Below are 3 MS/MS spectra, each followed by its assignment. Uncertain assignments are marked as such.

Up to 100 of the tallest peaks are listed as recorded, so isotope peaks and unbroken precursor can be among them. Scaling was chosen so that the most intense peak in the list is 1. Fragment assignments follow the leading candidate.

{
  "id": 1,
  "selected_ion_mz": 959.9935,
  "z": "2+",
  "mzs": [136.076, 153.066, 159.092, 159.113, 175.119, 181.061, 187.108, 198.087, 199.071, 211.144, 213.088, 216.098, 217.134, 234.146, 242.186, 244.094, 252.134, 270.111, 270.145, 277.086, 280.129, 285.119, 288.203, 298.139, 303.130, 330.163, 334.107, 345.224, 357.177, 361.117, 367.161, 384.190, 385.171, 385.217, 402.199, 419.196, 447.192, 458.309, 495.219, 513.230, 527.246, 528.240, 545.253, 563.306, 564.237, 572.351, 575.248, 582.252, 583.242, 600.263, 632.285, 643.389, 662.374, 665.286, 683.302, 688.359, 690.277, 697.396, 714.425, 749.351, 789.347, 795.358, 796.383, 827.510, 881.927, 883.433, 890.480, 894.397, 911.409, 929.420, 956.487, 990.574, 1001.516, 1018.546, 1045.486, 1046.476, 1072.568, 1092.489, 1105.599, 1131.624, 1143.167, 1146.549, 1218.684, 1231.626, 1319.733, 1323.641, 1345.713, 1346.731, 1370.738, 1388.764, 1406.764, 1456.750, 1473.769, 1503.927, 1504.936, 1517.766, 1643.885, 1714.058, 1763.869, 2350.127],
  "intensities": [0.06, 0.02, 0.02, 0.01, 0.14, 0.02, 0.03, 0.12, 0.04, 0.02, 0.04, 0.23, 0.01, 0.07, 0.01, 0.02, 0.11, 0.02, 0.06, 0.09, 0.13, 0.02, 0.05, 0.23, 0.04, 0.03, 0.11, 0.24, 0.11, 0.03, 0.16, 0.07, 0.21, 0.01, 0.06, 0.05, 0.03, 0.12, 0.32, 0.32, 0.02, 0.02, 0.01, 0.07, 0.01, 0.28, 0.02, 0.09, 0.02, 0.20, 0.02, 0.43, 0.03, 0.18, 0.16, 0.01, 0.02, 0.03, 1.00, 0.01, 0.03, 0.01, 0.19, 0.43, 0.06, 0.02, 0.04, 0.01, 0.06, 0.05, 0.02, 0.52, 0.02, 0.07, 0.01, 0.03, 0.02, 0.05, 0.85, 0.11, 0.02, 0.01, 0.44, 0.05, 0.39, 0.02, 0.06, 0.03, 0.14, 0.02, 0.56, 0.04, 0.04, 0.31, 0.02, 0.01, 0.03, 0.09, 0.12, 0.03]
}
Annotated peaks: nothing assigned
Leading candidate: unknown
Precursor neutral mass: 1917.972 Da

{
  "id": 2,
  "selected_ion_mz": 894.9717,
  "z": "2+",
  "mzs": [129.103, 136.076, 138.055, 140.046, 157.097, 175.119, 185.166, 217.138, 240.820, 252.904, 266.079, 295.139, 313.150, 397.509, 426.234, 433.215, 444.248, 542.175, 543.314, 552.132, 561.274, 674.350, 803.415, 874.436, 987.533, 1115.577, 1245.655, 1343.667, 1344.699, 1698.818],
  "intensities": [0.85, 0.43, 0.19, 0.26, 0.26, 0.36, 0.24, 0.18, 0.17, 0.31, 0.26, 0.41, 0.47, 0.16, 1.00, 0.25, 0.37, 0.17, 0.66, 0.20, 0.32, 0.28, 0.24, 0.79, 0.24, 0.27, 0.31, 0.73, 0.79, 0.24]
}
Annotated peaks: nothing assigned
Leading candidate: no confident match
Precursor neutral mass: 1787.929 Da

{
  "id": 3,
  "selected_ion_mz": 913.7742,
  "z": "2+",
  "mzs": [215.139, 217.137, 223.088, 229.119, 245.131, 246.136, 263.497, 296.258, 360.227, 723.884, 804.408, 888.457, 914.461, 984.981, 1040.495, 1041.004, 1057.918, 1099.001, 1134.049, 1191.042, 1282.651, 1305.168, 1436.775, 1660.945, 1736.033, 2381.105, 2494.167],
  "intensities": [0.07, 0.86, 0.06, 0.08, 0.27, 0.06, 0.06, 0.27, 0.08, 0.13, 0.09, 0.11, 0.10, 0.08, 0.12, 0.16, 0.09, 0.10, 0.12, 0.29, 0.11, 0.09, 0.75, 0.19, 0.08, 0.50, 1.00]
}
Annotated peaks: nothing assigned
Leading candidate: unknown
Precursor neutral mass: 1825.534 Da

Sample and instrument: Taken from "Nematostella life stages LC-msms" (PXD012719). The material is from Nematostella vectensis. Protease for the digest: trypsin. Tandem mass spectra were obtained on Q Exactive. The peak lists were processed by MaxQuant, which moves fragments of known charge to their 1+ m/z.